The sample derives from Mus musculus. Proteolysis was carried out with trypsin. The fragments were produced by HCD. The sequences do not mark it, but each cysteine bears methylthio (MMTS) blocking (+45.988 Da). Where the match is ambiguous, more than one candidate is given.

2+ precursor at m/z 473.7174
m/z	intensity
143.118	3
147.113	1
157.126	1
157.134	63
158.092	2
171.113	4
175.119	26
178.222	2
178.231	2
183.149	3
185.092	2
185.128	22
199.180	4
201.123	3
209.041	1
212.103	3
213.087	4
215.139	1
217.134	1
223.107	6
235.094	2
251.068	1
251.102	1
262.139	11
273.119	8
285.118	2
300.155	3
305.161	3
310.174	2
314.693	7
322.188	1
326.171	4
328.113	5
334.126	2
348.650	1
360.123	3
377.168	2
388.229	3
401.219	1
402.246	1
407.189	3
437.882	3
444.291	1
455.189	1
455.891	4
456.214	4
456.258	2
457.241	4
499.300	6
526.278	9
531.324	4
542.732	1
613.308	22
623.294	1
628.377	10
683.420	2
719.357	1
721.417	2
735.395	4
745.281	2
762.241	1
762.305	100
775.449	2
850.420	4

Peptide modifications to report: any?
None.

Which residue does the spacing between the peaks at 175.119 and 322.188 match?
Observed difference: 147.069. Matching residue: phenylalanine (F). Residue mass: 147.068.

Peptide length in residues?
Length: 8 residues.

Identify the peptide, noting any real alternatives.
AICSGFFR, 0.99

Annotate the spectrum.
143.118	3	?
147.113	1	?
157.126	1	?
157.134	63	a2
158.092	2	y1-NH3
171.113	4	?
175.119	26	y1
178.222	2	?
178.231	2	?
183.149	3	?
185.092	2	?
185.128	22	b2
199.180	4	?
201.123	3	?
209.041	1	?
212.103	3	?
213.087	4	?
215.139	1	?
217.134	1	?
223.107	6	?
235.094	2	?
251.068	1	?
251.102	1	?
262.139	11	?
273.119	8	?
285.118	2	?
300.155	3	?
305.161	3	y2-NH3
310.174	2	?
314.693	7	?
322.188	1	y2
326.171	4	?
328.113	5	?
334.126	2	b3
348.650	1	?
360.123	3	?
377.168	2	?
388.229	3	?
401.219	1	?
402.246	1	?
407.189	3	?
437.882	3	?
444.291	1	?
455.189	1	?
455.891	4	?
456.214	4	?
456.258	2	?
457.241	4	?
499.300	6	?
526.278	9	y4
531.324	4	?
542.732	1	?
613.308	22	y5
623.294	1	?
628.377	10	?
683.420	2	?
719.357	1	?
721.417	2	?
735.395	4	?
745.281	2	y6-NH3
762.241	1	?
762.305	100	y6
775.449	2	?
850.420	4	?

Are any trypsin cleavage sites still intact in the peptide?
Missed cleavages: none.

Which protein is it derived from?
ATP-dependent RNA helicase DHX8 (Dhx8, A2A4P0), residues 1130 to 1137.